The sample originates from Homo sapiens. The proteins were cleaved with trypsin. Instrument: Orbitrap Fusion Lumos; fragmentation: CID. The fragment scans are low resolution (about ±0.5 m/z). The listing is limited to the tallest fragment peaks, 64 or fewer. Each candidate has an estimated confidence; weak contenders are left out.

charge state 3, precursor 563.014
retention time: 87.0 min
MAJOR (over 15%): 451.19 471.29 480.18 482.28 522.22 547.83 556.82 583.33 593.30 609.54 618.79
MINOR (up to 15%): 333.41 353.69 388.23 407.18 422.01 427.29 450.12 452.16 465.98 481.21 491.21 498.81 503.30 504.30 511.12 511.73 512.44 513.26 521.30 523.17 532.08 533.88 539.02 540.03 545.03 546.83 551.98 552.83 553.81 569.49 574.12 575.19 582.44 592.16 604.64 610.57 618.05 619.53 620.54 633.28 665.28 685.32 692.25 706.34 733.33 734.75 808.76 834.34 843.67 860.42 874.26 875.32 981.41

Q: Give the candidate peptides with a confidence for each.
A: (+304.21)-LDSLTFLAAK(+304.21) - 0.99

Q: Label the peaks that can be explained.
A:
451.19  y1 +K(+304.21)
522.22  y2 +A
593.30  y3 +A
981.41  b6
491.21  b6 2+
547.83  b7 2+ +L
583.33  b8 2+ +A
618.79  b9 2+ +A
504.30  y2-H2O
482.28  b6-H2O 2+
556.82  p-H2O 3+
452.16  y1 M+1
523.17  y2 M+1

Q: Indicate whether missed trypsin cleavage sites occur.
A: No missed sites.

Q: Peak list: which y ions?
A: y1, y2 and y3.

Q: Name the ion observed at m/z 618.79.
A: The ion b9 2+ gives the peak at m/z 618.79; it corresponds to the first 9 residues (LDSLTFLAA), charge 2+.

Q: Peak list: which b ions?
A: b6, b7, b8 and b9.